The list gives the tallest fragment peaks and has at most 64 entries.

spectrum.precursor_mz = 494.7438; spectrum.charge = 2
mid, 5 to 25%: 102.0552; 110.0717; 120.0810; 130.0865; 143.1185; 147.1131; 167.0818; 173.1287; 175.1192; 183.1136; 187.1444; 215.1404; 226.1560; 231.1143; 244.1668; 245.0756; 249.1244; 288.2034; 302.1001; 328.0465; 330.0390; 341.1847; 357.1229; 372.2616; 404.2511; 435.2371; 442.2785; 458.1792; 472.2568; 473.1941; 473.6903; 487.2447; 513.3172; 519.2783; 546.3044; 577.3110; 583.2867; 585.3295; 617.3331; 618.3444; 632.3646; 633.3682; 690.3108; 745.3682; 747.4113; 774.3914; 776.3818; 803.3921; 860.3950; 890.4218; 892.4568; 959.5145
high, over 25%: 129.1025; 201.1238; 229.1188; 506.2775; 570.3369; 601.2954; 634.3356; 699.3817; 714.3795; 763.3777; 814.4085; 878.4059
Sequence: [-17.0265]-QMNIDKEK (0.90)
Calculated mass: 987.4695 Da
Error: +3.6 ppm
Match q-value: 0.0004
Taxon: Methanococcus maripaludis
Peak labels: {"imm(E)": 102.06, "y1-18": 129.10, "y1-17": 130.09, "y1": 147.11, "b3": 357.12, "y3": 404.25, "y4": 519.28, "y5": 632.36}

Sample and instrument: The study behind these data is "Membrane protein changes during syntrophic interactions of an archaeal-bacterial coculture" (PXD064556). Organisms in this study: Nitratidesulfovibrio vulgaris str. Hildenborough and Methanococcus maripaludis S2. Sample conditions: treatment: monoculture; material: whole cells; medium: CCMA medium, anaerobic, 37 °C; time: stationary phase. The proteins were cleaved with trypsin. Which instrument and fragmentation? Orbitrap Exploris 480 and HCD.